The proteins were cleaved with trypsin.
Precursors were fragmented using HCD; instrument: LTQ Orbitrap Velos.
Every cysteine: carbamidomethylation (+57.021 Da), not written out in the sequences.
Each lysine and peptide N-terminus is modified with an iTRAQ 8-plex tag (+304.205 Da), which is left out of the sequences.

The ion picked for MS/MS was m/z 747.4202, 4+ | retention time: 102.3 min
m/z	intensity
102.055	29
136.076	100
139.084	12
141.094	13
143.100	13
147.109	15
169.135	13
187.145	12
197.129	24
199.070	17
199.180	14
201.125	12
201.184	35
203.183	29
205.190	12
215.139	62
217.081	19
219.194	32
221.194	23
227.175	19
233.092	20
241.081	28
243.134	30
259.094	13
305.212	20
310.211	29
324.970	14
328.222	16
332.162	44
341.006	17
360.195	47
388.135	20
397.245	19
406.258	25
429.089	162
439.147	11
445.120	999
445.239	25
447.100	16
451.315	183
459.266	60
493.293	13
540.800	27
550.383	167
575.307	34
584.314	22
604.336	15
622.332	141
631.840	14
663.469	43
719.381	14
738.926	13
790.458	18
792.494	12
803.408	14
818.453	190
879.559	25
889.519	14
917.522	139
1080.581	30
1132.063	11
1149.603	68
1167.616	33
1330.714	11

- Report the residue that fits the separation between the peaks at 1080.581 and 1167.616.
  The interval measures 87.035 and matches serine (S), residue mass 87.032.

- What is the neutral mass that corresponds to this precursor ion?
  The m/z less the proton mass (1.00728), all multiplied by 4, is 2985.652 Da.

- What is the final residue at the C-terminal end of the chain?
  K, lysine.

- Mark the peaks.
  102.06 -> Imm-E; 136.08 -> Imm-Y; 305.21 -> tag ion; 310.21 -> internal-LIT-H2O; 328.22 -> internal-LIT; 388.14 -> internal-EEE; 406.26 -> b1; 451.32 -> y1; 493.29 -> b2; 550.38 -> y2; 622.33 -> b3; 663.47 -> y3; 719.38 -> b4; 790.46 -> a5; 818.45 -> b5; 889.52 -> a6; 917.52 -> b6; 1080.58 -> b7; 1149.60 -> b8-H2O; 1167.62 -> b8

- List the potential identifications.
  TSEPVVYSLITLLEEESEIVK [high, 99%]